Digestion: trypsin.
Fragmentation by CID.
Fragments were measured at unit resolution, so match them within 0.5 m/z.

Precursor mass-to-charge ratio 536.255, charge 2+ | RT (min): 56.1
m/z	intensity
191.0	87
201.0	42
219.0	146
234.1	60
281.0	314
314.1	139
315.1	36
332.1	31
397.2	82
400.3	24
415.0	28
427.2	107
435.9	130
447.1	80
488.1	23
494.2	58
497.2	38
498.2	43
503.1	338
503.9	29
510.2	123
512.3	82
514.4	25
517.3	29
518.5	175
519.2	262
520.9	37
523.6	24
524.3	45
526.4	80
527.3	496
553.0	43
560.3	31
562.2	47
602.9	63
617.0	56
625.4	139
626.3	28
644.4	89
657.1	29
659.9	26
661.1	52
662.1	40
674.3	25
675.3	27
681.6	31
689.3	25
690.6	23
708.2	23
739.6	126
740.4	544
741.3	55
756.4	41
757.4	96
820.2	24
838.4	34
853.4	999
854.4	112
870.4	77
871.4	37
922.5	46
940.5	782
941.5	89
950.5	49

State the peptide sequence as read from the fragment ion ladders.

The precursor's neutral mass is 1070.495 Da, given m/z 536.255 and charge 2+.

We read the y series from the C-terminus, starting from water plus a proton (19.018):
y2 234.1: +215.1 = a mass that would fit K/Q + S, or N + T
y3 397.2: +163.1 = Y
y4 510.2: +113.0 = L/I
y5 625.4: +115.2 = D
y6 740.4: +115.0 = D
y7 853.4: +113.0 = L/I
y8 940.5: +87.1 = S
Going from the last y ion to the whole peptide (MH+): 131.0 = M

b-ion series, N-terminus onward, starting at 1.007 (a proton):
b2 219.0: +218.0 = a mass that would fit A + F, or A + M(+15.99), or C + D, or M + S
b3 332.1: +113.1 = L/I
b4 447.1: +115.0 = D
b5 562.2: +115.1 = D
b6 675.3: +113.1 = L/I
b7 838.4: +163.1 = Y
Subtracting water and the last b ion from MH+: 215.1 = a mass that would fit K/Q + S, or N + T

Partial sequence: MSLDDLY<gap 215.1>. L = Leu or Ile.

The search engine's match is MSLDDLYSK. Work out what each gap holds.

The gap of 215.1 is SK, calculated 215.127.
Its calculated mass is 1070.495 Da, and the precursor gives 1070.495.

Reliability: very high, 99%
Assigned peaks:
234.1 y2
397.2 y3
510.2 y4
625.4 y5
740.4 y6
853.4 y7
427.2 y7++
940.5 y8
219.0 b2
332.1 b3
447.1 b4
562.2 b5
675.3 b6
838.4 b7
922.5 y8-H2O
201.0 b2-H2O
314.1 b3-H2O
191.0 a2
527.3 precursor-H2O++
626.3 y5 iso1
741.3 y6 iso1
854.4 y7 iso1
941.5 y8 iso1